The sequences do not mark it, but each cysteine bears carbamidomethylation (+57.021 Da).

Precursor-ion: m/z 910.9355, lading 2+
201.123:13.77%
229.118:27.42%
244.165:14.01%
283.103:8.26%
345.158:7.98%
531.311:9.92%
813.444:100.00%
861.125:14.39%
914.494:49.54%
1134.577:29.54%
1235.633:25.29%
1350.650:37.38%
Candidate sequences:
- VEGNADTGYTPGQLSSPK 0.90
Chemical formula: C77H121N21O30; Share of listed intensity explained: 91%; Observed mass: 1819.856 Da
Marked peaks:
201.123:13.77% = a2
229.118:27.42% = b2
244.165:14.01% = y2
283.103:8.26% = none
345.158:7.98% = none
531.311:9.92% = y5
813.444:100.00% = y8
861.125:14.39% = none
914.494:49.54% = y9
1134.577:29.54% = y11
1235.633:25.29% = y12
1350.650:37.38% = y13

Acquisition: The protease used was trypsin. Acquisition was done on Q Exactive HF.